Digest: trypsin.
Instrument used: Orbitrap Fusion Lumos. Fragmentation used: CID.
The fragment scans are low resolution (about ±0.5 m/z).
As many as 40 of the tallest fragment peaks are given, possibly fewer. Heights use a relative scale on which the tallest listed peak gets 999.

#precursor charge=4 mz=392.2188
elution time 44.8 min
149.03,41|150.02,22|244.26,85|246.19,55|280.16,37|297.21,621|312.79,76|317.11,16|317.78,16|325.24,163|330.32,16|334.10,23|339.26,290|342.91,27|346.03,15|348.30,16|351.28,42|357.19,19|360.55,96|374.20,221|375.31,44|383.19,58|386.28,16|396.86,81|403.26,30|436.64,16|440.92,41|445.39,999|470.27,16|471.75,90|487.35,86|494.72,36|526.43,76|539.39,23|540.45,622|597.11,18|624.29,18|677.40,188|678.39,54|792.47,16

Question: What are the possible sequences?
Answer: [+229.1629]-YFHPPAHLQAR (firm)

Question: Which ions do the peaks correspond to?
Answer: {"445.39": "y8 2+", "540.45": "b7 2+", "297.21": "y8 3+", "339.26": "b3 2+", "374.20": "y3", "677.40": "b3", "360.55": "b7 3+", "471.75": "b6 2+", "487.35": "y4", "244.26": "y4 2+", "396.86": "y7 2+", "312.79": "y5 2+", "246.19": "y2", "375.31": "y3 13C", "342.91": "y9 3+", "792.47": "y7"}